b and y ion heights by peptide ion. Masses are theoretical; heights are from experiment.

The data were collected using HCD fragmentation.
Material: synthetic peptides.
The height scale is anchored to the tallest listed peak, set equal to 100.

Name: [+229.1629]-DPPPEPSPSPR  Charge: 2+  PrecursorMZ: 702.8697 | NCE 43
175.119[35%] = y1
272.172[18%] = y2
345.197[100%] = b1
359.204[3%] = y3
442.250[29%] = b2
456.257[19%] = y4
482.248[6%] = y9^2
539.303[3%] = b3
543.289[5%] = y5
640.341[72%] = y6
765.398[9%] = b5
769.384[5%] = y7
866.437[20%] = y8
963.489[14%] = y9
1060.542[46%] = y10

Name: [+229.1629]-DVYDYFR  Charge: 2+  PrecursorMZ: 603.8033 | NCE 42
175.119[100%] = y1
322.187[13%] = y2
345.197[77%] = b1
444.266[46%] = b2
485.251[85%] = y3
600.278[5%] = y4
607.329[19%] = b3
722.356[96%] = b4
763.341[5%] = y5
862.409[21%] = y6
885.419[6%] = b5

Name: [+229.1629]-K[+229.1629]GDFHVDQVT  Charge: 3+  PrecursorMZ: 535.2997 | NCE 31
110.071[4%] = immonium H
120.066[6%] = y1
219.134[4%] = y2
380.242[21%] = b3^2
453.776[20%] = b4^2
522.306[82%] = b5^2
571.840[21%] = b6^2
629.353[100%] = b7^2
693.383[52%] = b8^2
742.917[2%] = b9^2
759.477[4%] = b3
906.545[2%] = b4

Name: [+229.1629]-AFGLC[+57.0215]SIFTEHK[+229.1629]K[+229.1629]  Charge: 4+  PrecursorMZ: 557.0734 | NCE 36
290.869[4%] = y3^3
301.207[6%] = b1
367.270[10%] = y2^2
367.566[5%] = y5^3
376.276[25%] = y1
416.589[7%] = y6^3
435.800[31%] = y3^2
448.276[6%] = b2
500.321[18%] = y4^2
505.297[45%] = b3
550.845[55%] = y5^2
618.381[42%] = b4
624.379[100%] = y6^2
680.921[19%] = y7^2
724.437[22%] = y8^2
733.534[3%] = y2
778.412[14%] = b5
804.453[6%] = y9^2
865.444[32%] = b6
978.528[8%] = b7

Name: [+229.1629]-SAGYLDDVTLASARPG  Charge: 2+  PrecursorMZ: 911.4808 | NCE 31
173.092[33%] = y2
317.202[50%] = b1
329.193[7%] = y3
388.239[37%] = b2
400.230[8%] = y4
445.261[27%] = b3
487.262[15%] = y5
558.299[17%] = y6
608.324[40%] = b4
671.383[9%] = y7
721.408[23%] = b5
772.431[17%] = y8
825.438[100%] = b14^2
836.435[62%] = b6
871.500[82%] = y9
873.965[7%] = b15^2
951.462[77%] = b7
986.527[54%] = y10
1050.531[14%] = b8
1101.553[17%] = y11
1151.578[14%] = b9
1214.638[18%] = y12
1264.662[7%] = b10
1335.699[9%] = b11
1377.701[7%] = y13
1422.731[3%] = b12
1434.722[14%] = y14
1505.759[12%] = y15
1649.870[1%] = b14

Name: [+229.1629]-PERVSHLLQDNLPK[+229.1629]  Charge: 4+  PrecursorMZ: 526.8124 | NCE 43
237.168[20%] = y2^2
306.687[1%] = b3^2
312.514[2%] = b6^3
350.208[1%] = b7^3
376.276[47%] = y1
399.737[3%] = b5^2
430.589[1%] = b9^3
456.266[2%] = b2
468.267[59%] = b6^2
468.931[4%] = b10^3
473.328[100%] = y2
524.809[43%] = b7^2
581.351[23%] = b8^2
586.413[1%] = y3
612.367[1%] = b3
645.380[8%] = b9^2
702.893[21%] = b10^2
711.435[4%] = b4
759.915[10%] = b11^2
798.467[2%] = b5
935.526[3%] = b6
1048.610[1%] = b7

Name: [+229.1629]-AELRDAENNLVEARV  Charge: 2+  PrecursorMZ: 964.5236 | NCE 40
274.187[12%] = y2
301.207[36%] = b1
345.224[100%] = y3
430.250[67%] = b2
474.267[14%] = y4
507.775[9%] = b7^2
543.334[22%] = b3
564.796[15%] = b8^2
573.336[10%] = y5
621.817[95%] = b9^2
678.359[73%] = b10^2
686.420[8%] = y6
699.435[13%] = b4
727.894[40%] = b11^2
749.902[25%] = y13^2
792.415[42%] = b12^2
800.462[8%] = y7
814.462[31%] = b5
827.934[14%] = b13^2
905.984[12%] = b14^2
914.505[25%] = y8
1014.542[16%] = b7
1114.585[37%] = y10
1128.585[7%] = b8
1229.612[14%] = y11
1242.628[16%] = b9
1355.712[12%] = b10
1454.780[7%] = b11
1583.823[13%] = b12

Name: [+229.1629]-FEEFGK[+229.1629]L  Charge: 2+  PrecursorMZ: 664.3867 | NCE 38
132.102[6%] = y1
377.239[78%] = b1
489.360[30%] = y2
506.281[92%] = b2
546.381[75%] = y3
635.324[100%] = b3
693.450[71%] = y4
782.392[44%] = b4
822.492[54%] = y5
839.414[28%] = b5
951.535[57%] = y6

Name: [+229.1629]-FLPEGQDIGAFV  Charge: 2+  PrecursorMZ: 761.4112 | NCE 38
118.086[1%] = y1
265.155[33%] = y2
377.239[26%] = b1
490.323[100%] = b2
587.375[3%] = b3
716.418[52%] = b4
773.440[16%] = b5
901.498[14%] = b6
1016.525[81%] = b7
1129.609[5%] = b8
1186.631[13%] = b9
1257.668[7%] = b10

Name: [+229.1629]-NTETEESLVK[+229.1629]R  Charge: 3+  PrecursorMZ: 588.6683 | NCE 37
175.119[73%] = y1
266.692[4%] = y2^2
316.226[13%] = y3^2
344.213[26%] = b1
372.768[8%] = y4^2
416.284[100%] = y5^2
445.261[17%] = b2
480.806[64%] = y6^2
532.377[6%] = y2
545.327[7%] = y7^2
574.303[67%] = b3
595.851[34%] = y8^2
631.445[6%] = y3
660.372[12%] = y9^2
675.351[28%] = b4
710.896[33%] = y10^2
744.529[3%] = y4
795.443[55%] = b10^2
831.561[8%] = y5
933.436[33%] = b6
960.604[6%] = y6
1020.468[19%] = b7
1089.646[5%] = y7
1133.552[8%] = b8
1190.694[7%] = y8
1232.621[6%] = b9
1319.737[3%] = y9
1420.785[2%] = y10